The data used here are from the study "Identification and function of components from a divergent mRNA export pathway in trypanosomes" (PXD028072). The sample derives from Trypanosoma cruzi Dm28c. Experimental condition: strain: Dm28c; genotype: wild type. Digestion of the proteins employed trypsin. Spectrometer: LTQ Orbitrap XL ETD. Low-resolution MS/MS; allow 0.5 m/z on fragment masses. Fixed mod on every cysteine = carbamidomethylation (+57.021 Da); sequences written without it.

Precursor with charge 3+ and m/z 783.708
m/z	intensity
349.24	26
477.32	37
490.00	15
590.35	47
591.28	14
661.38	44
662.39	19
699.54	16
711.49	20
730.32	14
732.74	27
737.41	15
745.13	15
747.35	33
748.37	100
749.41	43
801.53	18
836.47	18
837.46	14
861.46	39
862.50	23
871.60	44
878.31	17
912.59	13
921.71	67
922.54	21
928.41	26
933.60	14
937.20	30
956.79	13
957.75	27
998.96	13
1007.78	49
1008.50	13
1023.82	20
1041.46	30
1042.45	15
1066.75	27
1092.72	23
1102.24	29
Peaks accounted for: 349.24 (y3), 477.32 (y4), 590.35 (y5), 661.38 (y6), 748.37 (y7), 861.46 (y8), 711.49 (y13++), 878.31 (y16++), 921.71 (y17++), 1007.78 (y19++), 928.41 (b9), 1041.46 (b10), 745.13 (b14++), 801.53 (b15++), 937.20 (b18++), 1066.75 (b20++), 1102.24 (b21++), 730.32 (y7-H2O), 912.59 (y17-H2O++), 747.35 (b8-H2O), 871.60 (b17-H2O++), 591.28 (y5 isotope), 662.39 (y6 isotope), 749.41 (y7 isotope), 862.50 (y8 isotope), 1042.45 (b10 isotope)
Best candidate: DGYTASGLYISECALSALQMAK (firm)
Formula: C101H161N25O35S2
Theoretical neutral mass: 2348.1028 Da
Cleavages seen: 13 of 21
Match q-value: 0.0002
Observed mass: 2348.102 Da
Residues the ladder does not order: D1-Y3, T4-A5, G7-Y9, S11-A14